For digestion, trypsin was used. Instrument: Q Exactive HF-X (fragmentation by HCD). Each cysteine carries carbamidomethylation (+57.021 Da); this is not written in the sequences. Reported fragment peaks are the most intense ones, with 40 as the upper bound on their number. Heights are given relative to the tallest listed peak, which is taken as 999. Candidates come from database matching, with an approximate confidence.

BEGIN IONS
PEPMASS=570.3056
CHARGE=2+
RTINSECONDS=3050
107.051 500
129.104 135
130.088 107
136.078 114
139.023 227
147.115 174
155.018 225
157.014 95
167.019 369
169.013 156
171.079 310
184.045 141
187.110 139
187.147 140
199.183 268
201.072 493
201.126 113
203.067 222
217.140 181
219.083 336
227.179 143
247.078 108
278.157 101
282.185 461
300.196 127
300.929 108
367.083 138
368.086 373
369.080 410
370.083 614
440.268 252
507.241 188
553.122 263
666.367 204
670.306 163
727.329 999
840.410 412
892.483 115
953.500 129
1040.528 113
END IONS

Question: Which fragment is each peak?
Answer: [(136.078, "Imm-Y"), (187.110, "b2"), (282.185, "b3-H2O"), (300.196, "b3"), (507.241, "y5"), (670.306, "y6"), (727.329, "y7"), (840.410, "y8"), (953.500, "y9"), (1040.528, "y10")]

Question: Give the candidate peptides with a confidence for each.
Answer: {"VSLLGYSMGGR": "99%"}